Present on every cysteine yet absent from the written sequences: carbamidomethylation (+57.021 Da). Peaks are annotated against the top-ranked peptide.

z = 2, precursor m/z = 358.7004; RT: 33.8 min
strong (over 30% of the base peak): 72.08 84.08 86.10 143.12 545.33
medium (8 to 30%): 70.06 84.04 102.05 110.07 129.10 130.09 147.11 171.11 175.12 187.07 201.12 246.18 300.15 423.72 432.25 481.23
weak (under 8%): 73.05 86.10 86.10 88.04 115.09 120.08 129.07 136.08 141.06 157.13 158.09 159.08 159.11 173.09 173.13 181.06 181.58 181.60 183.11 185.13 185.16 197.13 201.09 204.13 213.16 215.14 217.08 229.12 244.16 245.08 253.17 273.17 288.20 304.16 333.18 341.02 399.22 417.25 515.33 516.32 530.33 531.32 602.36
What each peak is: 72.08 = V immonium, 84.04 = E-H2O immonium, 84.08 = K-NH3 immonium, 102.05 = E immonium, 129.10 = y1-H2O, 130.09 = y1-NH3, 147.11 = y1, 173.09 = a2, 201.09 = b2, 201.12 = y2-NH3, 300.15 = b3, 417.25 = y4, 481.23 = b5-H2O
First choice: AEVAQAK
Estimated probability: 45%
Observed mass: 715.386 Da

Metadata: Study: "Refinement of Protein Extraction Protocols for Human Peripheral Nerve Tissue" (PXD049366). organism=Homo sapiens. Conditions of this sample: material: sural nerve tissue, fresh frozen; extract: RIPA buffer then 8 M urea, Bullet Blender; dose: 4700 µg tissue. Digestion: trypsin. The spectra come from Orbitrap Eclipse, and fragmentation was by HCD.